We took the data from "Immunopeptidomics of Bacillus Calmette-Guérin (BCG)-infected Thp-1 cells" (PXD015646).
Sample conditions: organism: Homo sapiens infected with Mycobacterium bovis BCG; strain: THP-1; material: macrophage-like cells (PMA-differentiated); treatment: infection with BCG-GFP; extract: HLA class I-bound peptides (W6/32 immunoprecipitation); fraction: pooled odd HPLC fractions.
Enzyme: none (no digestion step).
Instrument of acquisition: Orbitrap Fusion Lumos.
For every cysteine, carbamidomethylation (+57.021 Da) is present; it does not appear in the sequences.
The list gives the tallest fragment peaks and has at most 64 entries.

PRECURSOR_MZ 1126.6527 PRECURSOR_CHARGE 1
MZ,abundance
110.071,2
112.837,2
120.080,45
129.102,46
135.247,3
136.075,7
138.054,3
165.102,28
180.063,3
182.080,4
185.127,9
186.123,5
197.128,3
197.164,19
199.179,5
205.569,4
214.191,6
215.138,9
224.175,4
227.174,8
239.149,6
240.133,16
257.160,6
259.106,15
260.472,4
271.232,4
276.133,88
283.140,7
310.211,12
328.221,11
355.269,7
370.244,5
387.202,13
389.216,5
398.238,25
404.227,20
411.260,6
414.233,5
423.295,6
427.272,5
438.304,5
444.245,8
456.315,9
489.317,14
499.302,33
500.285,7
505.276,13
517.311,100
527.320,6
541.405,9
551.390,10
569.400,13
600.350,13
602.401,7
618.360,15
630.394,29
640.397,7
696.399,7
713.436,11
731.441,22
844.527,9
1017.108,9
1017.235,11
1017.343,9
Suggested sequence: FQKILTLTY, probability 0.99
Theoretical neutral mass: 1125.6434 Da; Error: +1.8 ppm; Intensity explained: 55%; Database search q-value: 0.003; Stretches of unproven order: F1-Q2
Matched peaks: 120.080 = immonium F | 136.075 = immonium Y | 182.080 = y1+ | 197.128 = int LT-H2O | 199.179 = int IL-CO | 215.138 = int LT | 227.174 = int IL | 257.160 = int QK | 276.133 = b2+ | 310.211 = int ILT-H2O | 328.221 = int ILT | 355.269 = int KIL | 370.244 = int QKI | 404.227 = b3+ | 456.315 = int KILT | 489.317 = a4+ | 499.302 = b4-H2O+ | 500.285 = b4-NH3+ | 517.311 = b4+ | 602.401 = a5+ | 630.394 = b5+ | 713.436 = b6-H2O+ | 731.441 = b6+ | 844.527 = b7+